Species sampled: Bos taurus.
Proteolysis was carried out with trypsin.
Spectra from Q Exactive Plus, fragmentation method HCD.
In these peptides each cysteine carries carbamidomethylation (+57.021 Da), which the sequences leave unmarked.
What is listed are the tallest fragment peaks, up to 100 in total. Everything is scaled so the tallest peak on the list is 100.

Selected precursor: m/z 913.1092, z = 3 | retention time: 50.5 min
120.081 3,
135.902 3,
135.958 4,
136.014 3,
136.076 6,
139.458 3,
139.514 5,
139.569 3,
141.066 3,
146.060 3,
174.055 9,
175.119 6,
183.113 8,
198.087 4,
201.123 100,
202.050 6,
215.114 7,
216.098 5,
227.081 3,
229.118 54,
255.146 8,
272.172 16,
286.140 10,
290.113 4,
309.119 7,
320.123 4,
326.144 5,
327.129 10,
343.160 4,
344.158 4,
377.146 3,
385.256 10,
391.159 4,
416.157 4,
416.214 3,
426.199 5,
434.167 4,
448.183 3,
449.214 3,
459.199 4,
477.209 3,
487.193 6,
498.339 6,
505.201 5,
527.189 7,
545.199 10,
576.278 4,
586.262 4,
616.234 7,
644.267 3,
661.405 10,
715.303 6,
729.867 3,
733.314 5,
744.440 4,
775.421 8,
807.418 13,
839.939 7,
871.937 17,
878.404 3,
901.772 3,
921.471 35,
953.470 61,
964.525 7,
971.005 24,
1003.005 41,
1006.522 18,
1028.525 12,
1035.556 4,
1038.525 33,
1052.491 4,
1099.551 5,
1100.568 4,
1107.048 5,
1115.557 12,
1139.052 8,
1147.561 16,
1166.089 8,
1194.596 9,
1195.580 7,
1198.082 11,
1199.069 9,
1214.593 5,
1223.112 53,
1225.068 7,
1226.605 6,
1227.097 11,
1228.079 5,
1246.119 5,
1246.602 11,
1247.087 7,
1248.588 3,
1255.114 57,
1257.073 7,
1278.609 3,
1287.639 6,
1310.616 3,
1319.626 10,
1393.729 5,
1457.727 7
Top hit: VEGGTW(+31.99)AVYERPNFAGYM(+15.99)YILPR (good)
Modifications: dioxidation on W6 and oxidation on M18 | Taxon: Bos taurus | Residues whose order the peaks leave open: P12-A15, G16-M18
Labelled peaks: 120.081 -> Imm-F, 136.076 -> Imm-Y, 175.119 -> y1, 198.087 -> int(GGT-H2O), 201.123 -> a2, 216.098 -> int(GGT), 229.118 -> b2, 255.146 -> y2-NH3, 272.172 -> y2, 286.140 -> b3, 290.113 -> int(W(+31.99)A), 320.123 -> int(TW(+31.99)), 343.160 -> b4, 377.146 -> int(GTW(+31.99)), 385.256 -> y3, 391.159 -> int(TW(+31.99)A), 426.199 -> b5-H2O, 434.167 -> int(GGTW(+31.99)), 448.183 -> int(GTW(+31.99)A), 449.214 -> int(YER), 498.339 -> y4, 644.267 -> b6-H2O, 661.405 -> y5, 715.303 -> b7-H2O, 733.314 -> b7, 744.440 -> y6-CH4SO, 775.421 -> y13-CH4SO(2+), 807.418 -> y13(2+), 839.939 -> y14-CH4SO(2+), 871.937 -> y14(2+), 921.471 -> y15-CH4SO(2+), 953.470 -> y15(2+), 964.525 -> y8-CH4SO, 971.005 -> y16-CH4SO(2+), 1003.005 -> y16(2+), 1006.522 -> y17-CH4SO(2+), 1028.525 -> y8, 1038.525 -> y17(2+), 1115.557 -> y18-CH4SO(2+), 1139.052 -> y18-NH3(2+), 1147.561 -> y18(2+), 1166.089 -> y19-CH4SO(2+), 1198.082 -> y19(2+), 1223.112 -> y21-CH4SO(2+), 1225.068 -> b21-NH3(2+), 1246.602 -> y21-NH3(2+), 1255.114 -> y21(2+), 1310.616 -> y22-H2O(2+), 1319.626 -> y22(2+), 1393.729 -> y12-CH4SO, 1457.727 -> y12